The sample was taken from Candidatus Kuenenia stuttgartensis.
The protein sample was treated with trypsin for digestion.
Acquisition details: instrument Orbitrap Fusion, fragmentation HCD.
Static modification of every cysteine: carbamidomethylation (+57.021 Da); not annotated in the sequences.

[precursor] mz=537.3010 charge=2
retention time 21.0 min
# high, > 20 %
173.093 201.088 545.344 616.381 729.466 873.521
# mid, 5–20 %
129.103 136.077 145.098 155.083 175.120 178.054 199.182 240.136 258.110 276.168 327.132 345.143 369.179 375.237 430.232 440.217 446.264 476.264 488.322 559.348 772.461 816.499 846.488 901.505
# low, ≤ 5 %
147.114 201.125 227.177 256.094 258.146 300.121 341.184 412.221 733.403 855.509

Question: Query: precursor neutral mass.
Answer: 1072.587 Da = 2 × (m/z − 1.00728).

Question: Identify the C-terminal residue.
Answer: R, that is, arginine.

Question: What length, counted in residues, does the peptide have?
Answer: Residues: 11.

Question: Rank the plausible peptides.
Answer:
- AEGSLAGIVTR: very strong

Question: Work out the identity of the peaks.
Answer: a2 at 173.093, y1 at 175.120, b2 at 201.088, internal SL at 201.125, internal GSL-H2O at 240.136, b3 at 258.110, internal GSL at 258.146, y2 at 276.168, b4-H2O at 327.132, b4 at 345.143, y3 at 375.237, b5-H2O at 440.217, y4 at 488.322, y5 at 545.344, y6 at 616.381, y7 at 729.466, y8 at 816.499, y9-H2O at 855.509, y9 at 873.521

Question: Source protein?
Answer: CBS domain-containing protein (kuste3937, Q1Q3V8, Kuenenia stuttgartiensis), residues 175 to 185; the same sequence is also encoded elsewhere (other genes: 1).